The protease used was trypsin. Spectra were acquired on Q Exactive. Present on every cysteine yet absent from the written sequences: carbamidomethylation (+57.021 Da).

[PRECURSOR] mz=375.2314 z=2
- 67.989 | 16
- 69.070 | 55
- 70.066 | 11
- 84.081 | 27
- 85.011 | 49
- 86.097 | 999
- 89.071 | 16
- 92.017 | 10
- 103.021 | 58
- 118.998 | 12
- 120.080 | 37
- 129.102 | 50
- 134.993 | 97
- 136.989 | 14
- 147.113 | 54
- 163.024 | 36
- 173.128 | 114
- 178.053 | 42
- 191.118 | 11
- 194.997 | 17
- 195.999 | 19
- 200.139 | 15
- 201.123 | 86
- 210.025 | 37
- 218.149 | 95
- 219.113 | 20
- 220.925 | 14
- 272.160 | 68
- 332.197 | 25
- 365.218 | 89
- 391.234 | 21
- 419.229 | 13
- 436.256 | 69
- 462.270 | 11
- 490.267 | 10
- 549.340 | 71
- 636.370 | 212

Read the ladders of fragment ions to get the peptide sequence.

The uncharged mass of the precursor at m/z 375.2314 (2+) is 748.448 Da.

The y ladder begins at 19.018 (water plus a proton) and is read from the C-terminus:
y1 147.113: +128.095 = K
y2 218.149: +71.036 = A
y3 365.218: +147.069 = F
y4 436.256: +71.038 = A
y5 549.340: +113.084 = L/I
y6 636.370: +87.030 = S
Interval from the last y ion to the full peptide (MH+): 113.09 = L/I

The peptide in the match is ISLAFAK, at 748.448 Da by calculation. The steps do not tell L from I, so the letters chosen there are not shown by the ladders.

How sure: 0.99
Labelled peaks: 147.11 is y1 +K, 218.15 is y2 +A, 365.22 is y3 +F, 436.26 is y4 +A, 549.34 is y5 +L, 636.37 is y6 +S, 201.12 is b2 +IS, 129.10 is y1-H2O, 200.14 is y2-H2O, 419.23 is y4-NH3, 173.13 is a2, 191.12 is AF-CO internal, 219.11 is AF internal, 272.16 is SLA internal, 332.20 is LAF internal, 84.08 is imm(K-NH3), 86.10 is imm(L/I), 120.08 is imm(F)